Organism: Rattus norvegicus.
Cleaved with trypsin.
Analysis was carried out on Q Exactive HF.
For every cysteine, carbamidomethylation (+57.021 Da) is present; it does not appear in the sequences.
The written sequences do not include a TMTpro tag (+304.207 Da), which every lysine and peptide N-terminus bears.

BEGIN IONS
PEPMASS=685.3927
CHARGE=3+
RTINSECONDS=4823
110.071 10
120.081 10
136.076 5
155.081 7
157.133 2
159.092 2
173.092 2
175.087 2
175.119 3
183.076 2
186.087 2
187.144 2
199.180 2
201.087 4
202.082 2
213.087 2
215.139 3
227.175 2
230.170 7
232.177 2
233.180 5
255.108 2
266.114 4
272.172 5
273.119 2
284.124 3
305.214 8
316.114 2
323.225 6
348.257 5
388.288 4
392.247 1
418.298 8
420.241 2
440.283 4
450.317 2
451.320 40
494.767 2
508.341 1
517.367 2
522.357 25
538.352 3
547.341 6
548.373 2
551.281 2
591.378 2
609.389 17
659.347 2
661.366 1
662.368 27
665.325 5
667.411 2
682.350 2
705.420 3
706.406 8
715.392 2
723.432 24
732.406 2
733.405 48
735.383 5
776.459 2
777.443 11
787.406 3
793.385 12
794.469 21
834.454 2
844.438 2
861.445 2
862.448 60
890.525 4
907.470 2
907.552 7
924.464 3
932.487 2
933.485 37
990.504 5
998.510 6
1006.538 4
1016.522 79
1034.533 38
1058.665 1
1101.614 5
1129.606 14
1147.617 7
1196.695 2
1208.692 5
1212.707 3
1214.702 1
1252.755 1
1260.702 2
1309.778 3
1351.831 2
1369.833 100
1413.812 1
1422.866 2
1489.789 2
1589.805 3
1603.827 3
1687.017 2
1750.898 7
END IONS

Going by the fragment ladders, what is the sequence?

Taking the precursor at m/z 685.3927 with its charge of 3+, we get a neutral mass of 2053.156 Da.

The y ladder begins at 19.018 (water plus a proton) and is read from the C-terminus:
y1 451.320: +432.302 = K(+304.21)
y2 522.357: +71.037 = A
y3 609.389: +87.032 = S
y4 723.432: +114.043 = N
y5 794.469: +71.037 = A
y6 907.552: +113.083 = L/I
Delta mass, final y ion to intact peptide (MH+): 1146.61 = an unresolved gap

In the b series, reading runs from the N-terminus and begins at a proton (1.007):
b1 418.298: +417.291 = L/I with the terminal +304.21
b2 547.341: +129.043 = E
b3 662.368: +115.027 = D
b4 733.405: +71.037 = A
b5 862.448: +129.043 = E
b6 933.485: +71.037 = A
b7 1034.533: +101.048 = T
b8 1147.617: +113.084 = L/I
b9 1260.702: +113.085 = L/I

The assignment is LEDAEATLLANSAK, and calculation gives its mass as 2053.155 Da. The ladders do not distinguish L from I.

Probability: 0.99
Ions assigned: int. AT-H2O 155.081, int. AT 173.092, int. AE-H2O 183.076, int. AN 186.087, int. TL-CO 187.144, int. LL-CO 199.180, int. AE 201.087, int. NS 202.082, int. TL 215.139, int. LL 227.175, int. ANS-H2O 255.108, int. ANS 273.119, tag ion 305.214, int. EDA 316.114, b1 418.298, y1 451.320, y2 522.357, b2 547.341, y3-H2O 591.378, y3 609.389, b3 662.368, y4-H2O 705.420, y4-NH3 706.406, b4-H2O 715.392, y4 723.432, b4 733.405, y5-H2O 776.459, y5-NH3 777.443, y5 794.469, a5 834.454, b5-H2O 844.438, b5 862.448, y6-NH3 890.525, y6 907.552, b6 933.485, a7 1006.538, b7-H2O 1016.522, b7 1034.533, b8-H2O 1129.606, b8 1147.617, b9 1260.702